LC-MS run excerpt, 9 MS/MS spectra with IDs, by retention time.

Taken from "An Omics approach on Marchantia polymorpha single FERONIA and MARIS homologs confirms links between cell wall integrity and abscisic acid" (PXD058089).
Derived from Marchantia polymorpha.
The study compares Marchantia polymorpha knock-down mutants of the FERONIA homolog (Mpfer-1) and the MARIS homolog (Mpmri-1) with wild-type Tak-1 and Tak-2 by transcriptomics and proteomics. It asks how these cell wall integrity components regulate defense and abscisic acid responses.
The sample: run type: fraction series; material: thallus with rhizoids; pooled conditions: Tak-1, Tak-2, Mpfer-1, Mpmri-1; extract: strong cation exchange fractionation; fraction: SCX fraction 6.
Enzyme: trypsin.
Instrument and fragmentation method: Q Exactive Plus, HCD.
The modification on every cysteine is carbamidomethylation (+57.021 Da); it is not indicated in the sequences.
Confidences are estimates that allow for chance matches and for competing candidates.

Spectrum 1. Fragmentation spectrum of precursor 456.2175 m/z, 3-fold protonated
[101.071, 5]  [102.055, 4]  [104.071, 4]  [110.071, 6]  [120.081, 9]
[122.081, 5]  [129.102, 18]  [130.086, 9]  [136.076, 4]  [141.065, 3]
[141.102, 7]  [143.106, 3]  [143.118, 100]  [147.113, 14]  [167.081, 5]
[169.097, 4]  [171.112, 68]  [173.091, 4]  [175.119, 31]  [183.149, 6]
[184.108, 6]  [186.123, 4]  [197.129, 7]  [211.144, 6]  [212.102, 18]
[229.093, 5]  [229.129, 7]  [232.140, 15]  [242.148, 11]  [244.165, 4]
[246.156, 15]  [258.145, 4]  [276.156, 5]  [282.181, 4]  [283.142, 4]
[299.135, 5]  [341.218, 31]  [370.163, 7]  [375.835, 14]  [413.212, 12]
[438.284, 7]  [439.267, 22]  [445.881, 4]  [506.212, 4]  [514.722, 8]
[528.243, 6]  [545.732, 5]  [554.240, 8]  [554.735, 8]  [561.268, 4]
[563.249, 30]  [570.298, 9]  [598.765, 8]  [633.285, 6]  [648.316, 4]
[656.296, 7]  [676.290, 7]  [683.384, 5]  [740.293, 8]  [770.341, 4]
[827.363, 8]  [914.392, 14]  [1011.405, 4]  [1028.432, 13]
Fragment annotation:
a2	143.118
b2	171.112
y11²⁺	563.249
internal PN	212.102
y1-H2O	129.102
y9	914.392
y1	147.113
y11³⁺	375.835
y10	1028.432
y3	413.212
b3	242.148
y1-NH3	130.086
y11-NH3²⁺	554.735
y11-H2O²⁺	554.240
y10²⁺	514.722
y12²⁺	598.765
y8	827.363
y6	656.296
internal AP-CO	141.102
y4	528.243
imm. H	110.071
internal PN-CO	184.108
y2	276.156
internal GNG	229.093
internal PNS	299.135
internal LAP	282.181
y10-NH3²⁺	506.212
y7	770.341
imm. E	102.055
internal AP	169.097
y2-H2O	258.145
y10-NH3	1011.405
Suggested sequence: GLAPNSGNGADHEK
Confidence: almost certain
Molecular formula: C55H87N19O22; Monoisotopic mass: 1365.6273 Da; Backbone bonds with an ion: 11 of 13; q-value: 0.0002; Species: Marchantia polymorpha

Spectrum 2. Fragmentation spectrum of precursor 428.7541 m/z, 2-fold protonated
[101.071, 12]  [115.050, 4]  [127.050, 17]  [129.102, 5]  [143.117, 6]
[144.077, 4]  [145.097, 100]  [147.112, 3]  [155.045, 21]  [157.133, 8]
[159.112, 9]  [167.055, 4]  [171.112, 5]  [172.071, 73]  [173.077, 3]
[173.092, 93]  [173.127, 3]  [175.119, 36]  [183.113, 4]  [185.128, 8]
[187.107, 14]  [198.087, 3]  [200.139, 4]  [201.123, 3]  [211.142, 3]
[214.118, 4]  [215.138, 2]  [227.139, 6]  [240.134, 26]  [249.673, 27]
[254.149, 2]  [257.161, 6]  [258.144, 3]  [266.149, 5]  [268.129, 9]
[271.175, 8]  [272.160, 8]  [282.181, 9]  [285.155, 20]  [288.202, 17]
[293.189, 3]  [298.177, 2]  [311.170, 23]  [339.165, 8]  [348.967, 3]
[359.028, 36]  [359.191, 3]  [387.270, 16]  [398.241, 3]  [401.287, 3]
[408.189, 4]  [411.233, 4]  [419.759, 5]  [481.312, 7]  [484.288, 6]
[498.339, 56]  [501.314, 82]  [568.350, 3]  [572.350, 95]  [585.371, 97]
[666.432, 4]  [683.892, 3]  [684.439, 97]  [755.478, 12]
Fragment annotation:
y5	572.350
y4	501.314
b2	172.071
y1	175.119
b2-NH3	155.045
b3	285.155
y2	288.202
y3	387.270
b3-NH3	268.129
y2-NH3	271.175
b4-NH3	339.165
y4-NH3	484.288
a3	257.161
a2	144.077
internal LANV	398.241
b2 iso1	173.077
Suggested sequence: GNLANVLR
Confidence: almost certain
Molecular formula: C36H65N13O11; Monoisotopic mass: 855.4926 Da; Backbone bonds with an ion: 6 of 7; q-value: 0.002
Likely interfering peptide: TAVSPLLR [z=2] - b2 173.092, b3 272.160, b4 359.191, y3 401.287, y4 498.339, y5 585.371, y6 684.439, y7 755.478

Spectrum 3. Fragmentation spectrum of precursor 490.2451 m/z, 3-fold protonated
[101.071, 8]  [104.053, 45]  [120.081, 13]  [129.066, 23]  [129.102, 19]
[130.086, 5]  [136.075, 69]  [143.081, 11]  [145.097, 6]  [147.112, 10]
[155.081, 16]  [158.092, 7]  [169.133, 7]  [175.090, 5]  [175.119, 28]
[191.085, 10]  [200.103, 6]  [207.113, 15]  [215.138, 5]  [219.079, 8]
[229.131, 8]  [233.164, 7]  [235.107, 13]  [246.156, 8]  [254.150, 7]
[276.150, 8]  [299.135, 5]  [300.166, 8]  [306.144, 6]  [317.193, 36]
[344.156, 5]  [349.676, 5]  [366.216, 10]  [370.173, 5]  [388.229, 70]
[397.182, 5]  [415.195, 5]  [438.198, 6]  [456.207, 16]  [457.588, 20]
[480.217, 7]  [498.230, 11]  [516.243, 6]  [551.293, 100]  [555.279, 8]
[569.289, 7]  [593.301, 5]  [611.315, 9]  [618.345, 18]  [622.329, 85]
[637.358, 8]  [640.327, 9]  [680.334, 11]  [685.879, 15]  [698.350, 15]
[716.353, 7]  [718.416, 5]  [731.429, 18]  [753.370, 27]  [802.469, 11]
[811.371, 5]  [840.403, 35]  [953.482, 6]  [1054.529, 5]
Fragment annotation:
y5	551.293
y6	622.329
y4	388.229
imm. Y	136.075
imm. M	104.053
y3	317.193
y8	840.403
y1	175.119
y7	753.370
b2	129.066
b9-H2O	698.350
internal AY-CO	207.113
internal AY	235.107
b7-H2O	498.230
internal AA	143.081
internal SM-CO	191.085
b8-H2O	611.315
internal SM	219.079
y2	246.156
y5²⁺	276.150
y3-NH3	300.166
y2-NH3	229.131
a2	101.071
b9	716.353
y1-NH3	158.092
b7	516.243
y9	953.482
internal AYA	306.144
b3	200.103
b6-H2O	397.182
b6	415.195
y10	1054.529
b5	344.156
internal TL	215.138
Suggested sequence: AGAGSATLSMAYAAAR
Confidence: almost certain
Molecular formula: C61H101N19O21S; Monoisotopic mass: 1467.7140 Da; Backbone bonds with an ion: 13 of 15; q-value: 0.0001
Likely interfering peptide: VPGVSDLALEDKVK [z=3] - y1 147.112, b3 254.150, b6 555.279, y5 618.345, y6 731.429, y7 802.469

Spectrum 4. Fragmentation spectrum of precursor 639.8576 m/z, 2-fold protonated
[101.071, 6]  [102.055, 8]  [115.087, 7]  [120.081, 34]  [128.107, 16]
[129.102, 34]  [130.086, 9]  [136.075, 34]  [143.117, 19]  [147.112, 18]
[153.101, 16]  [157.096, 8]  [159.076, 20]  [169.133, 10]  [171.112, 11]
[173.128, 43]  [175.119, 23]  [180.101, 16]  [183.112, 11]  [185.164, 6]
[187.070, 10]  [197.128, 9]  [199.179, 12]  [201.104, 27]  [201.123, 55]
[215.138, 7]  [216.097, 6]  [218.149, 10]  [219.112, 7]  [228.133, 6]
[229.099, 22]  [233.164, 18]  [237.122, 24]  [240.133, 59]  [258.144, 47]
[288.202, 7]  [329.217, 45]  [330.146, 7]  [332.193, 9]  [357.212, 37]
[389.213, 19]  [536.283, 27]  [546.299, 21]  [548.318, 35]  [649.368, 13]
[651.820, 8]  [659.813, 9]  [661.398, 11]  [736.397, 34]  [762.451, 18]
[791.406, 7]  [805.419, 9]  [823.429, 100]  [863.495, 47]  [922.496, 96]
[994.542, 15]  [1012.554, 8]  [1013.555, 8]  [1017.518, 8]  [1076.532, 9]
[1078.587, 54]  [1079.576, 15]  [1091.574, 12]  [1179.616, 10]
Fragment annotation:
y9	823.429
y10	922.496
b3-H2O	240.133
b2	201.123
y12	1078.587
b3	258.144
a4	329.217
a2	173.128
b4	357.212
y8	736.397
imm. F	120.081
y1-H2O	129.102
y6	536.283
internal TG	159.076
y5	389.213
y1	147.112
y7	649.368
b2-H2O	183.112
y2	218.149
y1-NH3	130.086
y4	332.193
y9-H2O	805.419
internal GV	157.096
Suggested sequence: VTGVVSSLFGGGAK
Confidence: almost certain
Molecular formula: C57H95N15O18; Monoisotopic mass: 1277.6980 Da; Backbone bonds with an ion: 11 of 13; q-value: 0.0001

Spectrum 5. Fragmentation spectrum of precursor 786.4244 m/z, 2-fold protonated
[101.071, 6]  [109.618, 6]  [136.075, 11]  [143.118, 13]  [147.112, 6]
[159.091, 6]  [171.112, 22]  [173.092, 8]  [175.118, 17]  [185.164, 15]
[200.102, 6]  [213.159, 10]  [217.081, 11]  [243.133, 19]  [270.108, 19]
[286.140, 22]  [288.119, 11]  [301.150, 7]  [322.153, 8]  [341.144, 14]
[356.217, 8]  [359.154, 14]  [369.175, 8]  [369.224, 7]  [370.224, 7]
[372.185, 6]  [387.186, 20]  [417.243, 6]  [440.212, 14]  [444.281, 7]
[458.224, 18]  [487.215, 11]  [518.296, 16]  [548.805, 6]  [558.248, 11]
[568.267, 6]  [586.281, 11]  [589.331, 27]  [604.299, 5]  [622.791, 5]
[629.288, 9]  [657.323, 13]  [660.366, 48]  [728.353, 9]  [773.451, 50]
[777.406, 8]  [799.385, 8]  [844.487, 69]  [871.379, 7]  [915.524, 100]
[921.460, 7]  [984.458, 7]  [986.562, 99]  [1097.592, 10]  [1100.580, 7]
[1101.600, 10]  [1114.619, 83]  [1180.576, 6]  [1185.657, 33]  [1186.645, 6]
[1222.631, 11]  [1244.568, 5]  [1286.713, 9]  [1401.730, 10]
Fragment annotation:
y9	915.524
y10	986.562
y11	1114.619
y8	844.487
y7	773.451
y6	660.366
y12	1185.657
y5	589.331
b2	171.112
b3	286.140
b4	387.186
internal ADT-H2O	270.108
internal LE	243.133
b5	458.224
y1	175.118
y4	518.296
b5-H2O	440.212
internal ADTA	359.154
b7	657.323
a2	143.118
internal ADT	288.119
internal DT	217.081
b6	586.281
y14	1401.730
y11-NH3	1097.592
y13	1286.713
b8	728.353
internal TA	173.092
b4-H2O	369.175
b9	799.385
internal TAQ	301.150
y3	417.243
b6-H2O	568.267
y11-H2O²⁺	548.805
internal AQ	200.102
internal TAQA	372.185
imm. Q	101.071
Suggested sequence: VADTAQAAALAATLER
Confidence: almost certain
Molecular formula: C66H114N20O24; Monoisotopic mass: 1570.8315 Da; Backbone bonds with an ion: 13 of 15; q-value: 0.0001; Species: Marchantia polymorpha

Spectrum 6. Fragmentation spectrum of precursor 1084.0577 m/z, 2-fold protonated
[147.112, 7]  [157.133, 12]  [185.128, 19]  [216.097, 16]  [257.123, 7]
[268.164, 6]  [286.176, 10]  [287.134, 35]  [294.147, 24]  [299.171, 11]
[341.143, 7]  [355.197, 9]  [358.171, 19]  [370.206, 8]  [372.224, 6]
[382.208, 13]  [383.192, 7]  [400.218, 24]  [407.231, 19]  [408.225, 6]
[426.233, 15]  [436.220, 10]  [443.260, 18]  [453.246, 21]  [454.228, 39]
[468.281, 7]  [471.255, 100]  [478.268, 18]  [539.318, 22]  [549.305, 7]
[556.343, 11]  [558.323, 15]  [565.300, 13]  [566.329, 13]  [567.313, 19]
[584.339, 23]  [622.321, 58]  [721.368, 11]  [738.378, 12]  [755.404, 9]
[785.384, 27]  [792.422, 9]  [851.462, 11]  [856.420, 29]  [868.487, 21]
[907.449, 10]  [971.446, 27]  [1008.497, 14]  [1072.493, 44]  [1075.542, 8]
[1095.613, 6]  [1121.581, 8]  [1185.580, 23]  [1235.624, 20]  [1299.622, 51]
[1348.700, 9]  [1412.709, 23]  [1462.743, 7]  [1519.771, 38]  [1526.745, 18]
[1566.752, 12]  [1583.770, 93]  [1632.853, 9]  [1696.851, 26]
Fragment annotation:
b5	471.255
y15	1583.770
y6	622.321
y12	1299.622
y10	1072.493
b5-NH3	454.228
y15-CH4SO	1519.771
internal TNA	287.134
y8	856.420
y7	785.384
y9	971.446
y16	1696.851
y2	294.147
b4	400.218
y13	1412.709
y11	1185.580
b6	584.339
b5-H2O	453.246
b9	868.487
y12-CH4SO	1235.624
y3	407.231
b2	185.128
b6-NH3	567.313
a5	443.260
y14	1526.745
y4	478.268
internal TN	216.097
y6-CH4SO	558.323
y10-CH4SO	1008.497
b6-H2O	566.329
b4-H2O	382.208
y5	565.300
a2	157.133
y15-NH3	1566.752
b8-NH3	738.378
internal NAI	299.171
b9-NH3	851.462
a6	556.343
b3	286.176
y9-CH4SO	907.449
y8-CH4SO	792.422
y16-CH4SO	1632.853
b8	755.404
y13-CH4SO	1348.700
p-NH3²⁺	1075.542
y11-CH4SO	1121.581
y14-CH4SO	1462.743
b4-NH3	383.192
y1	147.112
b11	1095.613
b3-H2O	268.164
a4	372.224
Suggested sequence: ALTNAIGNLNLTDAYGSALM[Oxidation]K
Confidence: almost certain
Molecular formula: C93H155N25O32S; Monoisotopic mass: 2166.0991 Da; Backbone bonds with an ion: 19 of 20; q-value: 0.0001; Species: Marchantia polymorpha

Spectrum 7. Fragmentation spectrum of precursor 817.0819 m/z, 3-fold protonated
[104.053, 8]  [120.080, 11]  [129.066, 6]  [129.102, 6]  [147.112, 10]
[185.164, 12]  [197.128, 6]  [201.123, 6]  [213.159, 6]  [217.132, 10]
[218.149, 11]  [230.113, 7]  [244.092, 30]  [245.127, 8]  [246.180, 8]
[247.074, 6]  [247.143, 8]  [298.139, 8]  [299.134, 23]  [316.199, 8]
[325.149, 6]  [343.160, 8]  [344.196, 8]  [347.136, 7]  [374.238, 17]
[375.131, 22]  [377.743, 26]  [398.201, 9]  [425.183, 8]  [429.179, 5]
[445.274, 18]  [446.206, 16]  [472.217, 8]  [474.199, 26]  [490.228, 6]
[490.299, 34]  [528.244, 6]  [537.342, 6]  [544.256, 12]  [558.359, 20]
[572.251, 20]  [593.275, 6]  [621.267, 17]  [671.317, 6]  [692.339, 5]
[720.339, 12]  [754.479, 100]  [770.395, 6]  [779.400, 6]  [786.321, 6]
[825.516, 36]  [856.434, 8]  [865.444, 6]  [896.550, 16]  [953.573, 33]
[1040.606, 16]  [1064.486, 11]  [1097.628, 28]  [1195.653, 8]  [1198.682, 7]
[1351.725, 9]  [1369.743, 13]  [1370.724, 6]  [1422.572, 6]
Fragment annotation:
y8	754.479
y9	825.516
y11	953.573
b3	244.092
y13	1097.628
y8²⁺	377.743
b5	474.199
b4	375.131
y6	558.359
y5	445.274
b6	621.267
y4	374.238
y12	1040.606
y10	896.550
a5	446.206
y17	1369.743
internal VI-CO	185.164
b7	720.339
imm. F	120.080
y2	218.149
y1	147.112
y17-H2O	1351.725
imm. M	104.053
y21-H2O²⁺	856.434
internal VF	247.143
a4	347.136
internal TAG	230.113
y14	1198.682
y1-H2O	129.102
y19-H2O²⁺	770.395
internal PV	197.128
a6	593.275
y21²⁺	865.444
y2-NH3	201.123
y19²⁺	779.400
b2	129.066
internal VI	213.159
internal DM	247.074
a7	692.339
Suggested sequence: GADMVFVTAGMGGGTGSGAAPVIAGVAK
Confidence: almost certain
Molecular formula: C105H173N29O34S2; Monoisotopic mass: 2448.2141 Da; Backbone bonds with an ion: 20 of 27; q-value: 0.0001

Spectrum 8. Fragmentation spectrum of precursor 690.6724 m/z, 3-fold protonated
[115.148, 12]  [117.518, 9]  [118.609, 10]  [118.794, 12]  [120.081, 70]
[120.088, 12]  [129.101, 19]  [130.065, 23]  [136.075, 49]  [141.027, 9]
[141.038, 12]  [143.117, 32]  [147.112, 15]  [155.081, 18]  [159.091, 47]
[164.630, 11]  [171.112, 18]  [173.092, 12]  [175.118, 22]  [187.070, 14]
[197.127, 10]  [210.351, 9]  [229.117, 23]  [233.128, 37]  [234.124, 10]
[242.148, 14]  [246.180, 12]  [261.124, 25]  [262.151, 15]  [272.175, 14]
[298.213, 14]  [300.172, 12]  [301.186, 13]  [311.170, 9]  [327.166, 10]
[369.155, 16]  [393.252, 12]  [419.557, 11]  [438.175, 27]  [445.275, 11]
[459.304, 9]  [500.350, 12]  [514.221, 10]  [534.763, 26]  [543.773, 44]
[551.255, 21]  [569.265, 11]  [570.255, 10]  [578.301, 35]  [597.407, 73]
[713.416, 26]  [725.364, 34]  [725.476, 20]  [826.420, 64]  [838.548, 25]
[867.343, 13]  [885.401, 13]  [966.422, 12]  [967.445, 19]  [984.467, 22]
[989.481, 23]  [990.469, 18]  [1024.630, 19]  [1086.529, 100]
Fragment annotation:
y8	1086.529
imm. F	120.081
y6	826.420
imm. Y	136.075
y8²⁺	543.773
internal PY-CO	233.128
y4	578.301
y5	725.364
a2	143.117
y8-H2O²⁺	534.763
internal PY	261.124
y7	989.481
b10	984.467
y1	175.118
internal FFQQ	551.255
b10-NH3	967.445
b2	171.112
internal PG	155.081
b9	885.401
internal VP	197.127
Suggested sequence: GINSPDFPGVPYTFFQQR
Confidence: highly likely
Molecular formula: C97H136N24O27; Monoisotopic mass: 2069.0007 Da; Backbone bonds with an ion: 8 of 17; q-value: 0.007

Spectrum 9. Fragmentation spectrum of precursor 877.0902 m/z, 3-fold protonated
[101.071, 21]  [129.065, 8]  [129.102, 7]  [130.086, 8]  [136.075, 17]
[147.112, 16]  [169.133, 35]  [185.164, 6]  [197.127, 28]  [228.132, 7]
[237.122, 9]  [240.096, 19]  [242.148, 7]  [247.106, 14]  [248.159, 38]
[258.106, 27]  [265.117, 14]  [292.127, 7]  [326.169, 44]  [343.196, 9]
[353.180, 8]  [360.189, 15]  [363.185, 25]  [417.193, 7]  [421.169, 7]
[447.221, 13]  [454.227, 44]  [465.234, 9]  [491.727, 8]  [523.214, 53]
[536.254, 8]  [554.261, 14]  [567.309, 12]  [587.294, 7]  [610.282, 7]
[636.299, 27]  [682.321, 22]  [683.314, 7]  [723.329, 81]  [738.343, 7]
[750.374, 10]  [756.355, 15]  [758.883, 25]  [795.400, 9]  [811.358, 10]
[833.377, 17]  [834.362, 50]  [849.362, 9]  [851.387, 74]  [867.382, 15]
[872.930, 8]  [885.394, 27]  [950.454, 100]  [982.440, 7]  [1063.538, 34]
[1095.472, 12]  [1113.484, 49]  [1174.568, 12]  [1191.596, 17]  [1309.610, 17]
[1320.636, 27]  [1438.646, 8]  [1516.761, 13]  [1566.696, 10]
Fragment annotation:
y8	950.454
y6	723.329
y7	851.387
y4	523.214
y7-NH3	834.362
b9	1113.484
internal PVE	326.169
internal PVEQ	454.227
y2	248.159
internal PV-CO	169.133
y9	1063.538
internal PV	197.127
y5	636.299
internal QE	258.106
y11	1320.636
b7	885.394
y13²⁺	758.883
y3	363.185
internal PMPVEQ	682.321
imm. Q	101.071
internal QE-H2O	240.096
y7-H2O	833.377
y10	1191.596
imm. Y	136.075
b11	1309.610
y1	147.112
b6	756.355
b3-H2O	360.189
b7-H2O	867.382
b2-H2O	247.106
internal PMPVE	554.261
b2	265.117
b4-H2O	447.221
y13	1516.761
b9-H2O	1095.472
internal PVEQL	567.309
y10-NH3	1174.568
b13	1566.696
y13-NH3²⁺	750.374
b4	465.234
a2	237.122
y15²⁺	872.930
b12	1438.646
y1-NH3	130.086
b8	982.440
internal VQ	228.132
b6-H2O	738.343
b5-H2O	610.282
internal YQE	421.169
y10-H2O²⁺	587.294
y7-H2O²⁺	417.193
y1-H2O	129.102
internal QL	242.148
internal YQ	292.127
Suggested sequence: YTLSYQEPMPVEQLVQSLCDTK
Confidence: almost certain
Molecular formula: C115H181N27O39S2; Monoisotopic mass: 2628.2451 Da; Backbone bonds with an ion: 17 of 21; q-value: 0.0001; Species: Marchantia polymorpha